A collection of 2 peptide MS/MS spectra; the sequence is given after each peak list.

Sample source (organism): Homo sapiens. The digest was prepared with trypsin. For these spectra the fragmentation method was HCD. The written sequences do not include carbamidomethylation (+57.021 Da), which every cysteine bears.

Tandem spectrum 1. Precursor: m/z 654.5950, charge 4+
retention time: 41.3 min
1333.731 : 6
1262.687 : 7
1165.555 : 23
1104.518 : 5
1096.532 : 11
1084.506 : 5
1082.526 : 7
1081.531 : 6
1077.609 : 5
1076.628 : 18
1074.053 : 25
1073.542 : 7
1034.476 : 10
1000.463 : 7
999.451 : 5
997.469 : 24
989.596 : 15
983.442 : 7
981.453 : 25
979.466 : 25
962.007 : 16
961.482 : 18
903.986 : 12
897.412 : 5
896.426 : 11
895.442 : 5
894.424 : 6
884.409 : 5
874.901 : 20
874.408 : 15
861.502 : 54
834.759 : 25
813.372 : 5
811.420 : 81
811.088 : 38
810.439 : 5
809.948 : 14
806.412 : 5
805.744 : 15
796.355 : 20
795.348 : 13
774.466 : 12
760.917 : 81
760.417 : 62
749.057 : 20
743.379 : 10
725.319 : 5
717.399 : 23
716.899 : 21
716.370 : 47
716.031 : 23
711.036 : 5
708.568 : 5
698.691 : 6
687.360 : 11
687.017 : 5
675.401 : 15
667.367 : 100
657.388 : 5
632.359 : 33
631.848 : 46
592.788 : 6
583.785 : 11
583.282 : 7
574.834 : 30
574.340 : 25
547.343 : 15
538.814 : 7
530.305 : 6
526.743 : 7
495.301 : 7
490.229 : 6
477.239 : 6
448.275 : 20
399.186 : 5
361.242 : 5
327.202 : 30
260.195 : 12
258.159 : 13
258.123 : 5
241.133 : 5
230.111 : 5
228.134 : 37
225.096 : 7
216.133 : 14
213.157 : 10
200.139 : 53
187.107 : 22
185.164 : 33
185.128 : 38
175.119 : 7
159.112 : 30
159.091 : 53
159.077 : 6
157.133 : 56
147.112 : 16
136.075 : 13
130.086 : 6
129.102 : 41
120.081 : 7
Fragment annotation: 147.112 = y1; 260.195 = y2; 361.242 = y3; 448.275 = y4; 547.343 = y5; 675.401 = y6; 774.466 = y7; 861.502 = y8; 989.596 = y9; 495.301 = y9^2+; 1076.628 = y10; 538.814 = y10^2+; 574.340 = y11^2+; 1262.687 = y12; 631.848 = y12^2+; 1333.731 = y13; 667.367 = y13^2+; 716.899 = y14^2+; 760.417 = y15^2+; 809.948 = y16^2+; 903.986 = y18^2+; 687.017 = y20^3+; 1073.542 = y21^2+; 716.031 = y21^3+; 749.057 = y22^3+; 811.088 = y23^3+; 834.759 = y24^3+; 185.128 = b2; 896.426 = b8; 997.469 = b9; 1096.532 = b10; 129.102 = y1-H2O; 130.086 = y1-NH3; 657.388 = y6-H2O; 530.305 = y10-NH3^2+; 979.466 = b9-H2O; 490.229 = b9-H2O^2+; 1165.555 = b11-H2O; 583.282 = b11-H2O^2+; 157.133 = a2; 159.077 = AS internal; 159.112 = VS-CO internal; 187.107 = VS internal; 200.139 = VQ-CO internal; 216.133 = SK internal; 225.096 = SH internal; 228.134 = VQ internal; 258.123 = AW internal; 327.202 = VQV internal; 159.091 = immonium W; 716.370 = y21^3+ M+1; 717.399 = y14^2+ M+1; 760.917 = y15^2+ M+1; 811.420 = y23^3+ M+1
Assignment: LAWVSHDSTVSVADASKSVQVSTLK 99%
Modified residues: none
Protein's organism: Homo sapiens
Neutral mass: 2614.351 Da

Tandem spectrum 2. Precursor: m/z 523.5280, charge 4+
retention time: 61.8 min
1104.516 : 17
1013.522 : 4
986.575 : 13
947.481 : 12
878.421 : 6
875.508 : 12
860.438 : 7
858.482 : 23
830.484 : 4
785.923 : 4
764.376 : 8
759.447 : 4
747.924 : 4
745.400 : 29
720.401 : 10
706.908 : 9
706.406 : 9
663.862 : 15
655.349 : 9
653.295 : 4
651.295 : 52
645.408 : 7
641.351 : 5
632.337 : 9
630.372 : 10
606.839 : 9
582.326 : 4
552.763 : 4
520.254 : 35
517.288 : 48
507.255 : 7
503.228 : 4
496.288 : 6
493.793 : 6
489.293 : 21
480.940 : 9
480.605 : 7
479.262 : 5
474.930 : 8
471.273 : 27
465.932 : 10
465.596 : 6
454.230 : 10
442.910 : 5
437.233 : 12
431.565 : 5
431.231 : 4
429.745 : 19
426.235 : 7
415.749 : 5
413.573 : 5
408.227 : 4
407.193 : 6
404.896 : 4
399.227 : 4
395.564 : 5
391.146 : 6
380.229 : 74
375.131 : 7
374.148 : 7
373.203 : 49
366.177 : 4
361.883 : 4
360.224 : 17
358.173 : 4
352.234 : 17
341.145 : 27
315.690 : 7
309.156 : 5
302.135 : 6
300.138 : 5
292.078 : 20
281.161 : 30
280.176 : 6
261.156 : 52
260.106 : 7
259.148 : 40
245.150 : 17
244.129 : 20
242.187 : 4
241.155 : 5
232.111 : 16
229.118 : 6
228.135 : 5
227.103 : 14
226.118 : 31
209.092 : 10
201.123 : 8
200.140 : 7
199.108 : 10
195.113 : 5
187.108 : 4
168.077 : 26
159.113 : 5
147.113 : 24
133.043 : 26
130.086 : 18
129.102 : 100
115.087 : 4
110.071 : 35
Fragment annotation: 147.113 = y1; 261.156 = y2; 360.224 = y3; 520.254 = y4; 651.295 = y5; 764.376 = y6; 878.421 = y7; 1104.516 = y9; 552.763 = y9^2+; 129.102 = y1-H2O; 130.086 = y1-NH3; 244.129 = y2-NH3; 503.228 = y4-NH3; 655.349 = b12-H2O^2+; 341.145 = PEN internal; 366.177 = HLD internal; 374.148 = CVN internal; 391.146 = MCV internal; 454.230 = PENI internal; 479.262 = HLDL internal; 110.071 = immonium H; 133.043 = immonium C(cam)
Assignment: [-17.0265]-QGIVHLDLKPENIMCVNK 90%
Modified residues: cyclisation to pyroglutamate on the N-terminus
Protein's organism: Homo sapiens
Neutral mass: 2090.083 Da